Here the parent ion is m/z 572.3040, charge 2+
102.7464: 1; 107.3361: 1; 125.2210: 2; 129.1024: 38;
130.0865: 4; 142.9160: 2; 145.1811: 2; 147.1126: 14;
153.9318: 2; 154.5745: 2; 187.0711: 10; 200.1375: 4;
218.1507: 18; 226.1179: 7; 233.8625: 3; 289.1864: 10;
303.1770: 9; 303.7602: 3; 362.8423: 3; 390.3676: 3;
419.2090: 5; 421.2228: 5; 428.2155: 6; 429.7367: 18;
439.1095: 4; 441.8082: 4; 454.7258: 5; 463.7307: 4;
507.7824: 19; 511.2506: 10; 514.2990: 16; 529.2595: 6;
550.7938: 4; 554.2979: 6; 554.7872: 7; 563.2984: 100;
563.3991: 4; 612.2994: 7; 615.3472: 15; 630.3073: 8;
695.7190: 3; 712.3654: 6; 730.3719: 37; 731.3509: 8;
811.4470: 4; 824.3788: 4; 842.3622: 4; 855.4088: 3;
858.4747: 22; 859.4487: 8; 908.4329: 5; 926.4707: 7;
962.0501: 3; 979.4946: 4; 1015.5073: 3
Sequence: EGVKDTPQAAK
Conf.: very high
Modifications: none | Monoisotopic mass: 1142.5932 Da | Error: +0.3 ppm | Explained intensity: 81% | Order not shown by the fragments: P7-Q8
Identified fragments:
ion	m/z
y1-H2O	129.1024
y1-NH3	130.0865
y1	147.1126
b2	187.0711
y2-H2O	200.1375
y2	218.1507
int. PQ	226.1179
y3	289.1864
b8-H2O 2+	419.2090
y8-NH3 2+	421.2228
b8 2+	428.2155
y8 2+	429.7367
b9-H2O 2+	454.7258
b9 2+	463.7307
y10 2+	507.7824
b5-H2O	511.2506
y5	514.2990
b5	529.2595
precursor-H2O 2+	563.2984
b6-H2O	612.2994
y6	615.3472
b6	630.3073
y7-H2O	712.3654
y7	730.3719
b8	855.4088
y8	858.4747
b9-H2O	908.4329
b9	926.4707
b10-H2O	979.4946

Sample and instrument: Acquired with HCD fragmentation. The sample consists of synthetic peptides.